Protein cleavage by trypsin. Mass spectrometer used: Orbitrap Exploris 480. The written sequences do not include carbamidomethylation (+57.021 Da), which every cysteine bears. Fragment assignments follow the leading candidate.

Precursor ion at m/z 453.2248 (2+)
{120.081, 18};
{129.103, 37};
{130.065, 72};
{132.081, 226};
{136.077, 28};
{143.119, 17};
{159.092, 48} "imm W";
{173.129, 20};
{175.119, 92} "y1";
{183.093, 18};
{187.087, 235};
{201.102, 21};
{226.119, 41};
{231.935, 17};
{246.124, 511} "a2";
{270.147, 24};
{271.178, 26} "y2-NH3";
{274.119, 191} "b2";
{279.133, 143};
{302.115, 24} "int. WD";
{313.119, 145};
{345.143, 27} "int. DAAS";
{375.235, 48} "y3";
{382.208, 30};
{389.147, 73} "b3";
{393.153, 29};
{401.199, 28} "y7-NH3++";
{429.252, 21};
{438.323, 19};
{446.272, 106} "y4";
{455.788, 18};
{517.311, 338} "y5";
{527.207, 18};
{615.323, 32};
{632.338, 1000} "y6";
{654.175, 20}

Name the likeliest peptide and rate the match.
{"SWDAASIR": "99%"}

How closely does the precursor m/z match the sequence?
The m/z should be 453.2274 in theory, so the error is -5.8 ppm.

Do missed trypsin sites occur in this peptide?
No site was missed.

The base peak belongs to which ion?
The signal at m/z 632.338 is annotated y6: the last 6 residues (DAASIR), charge 1+.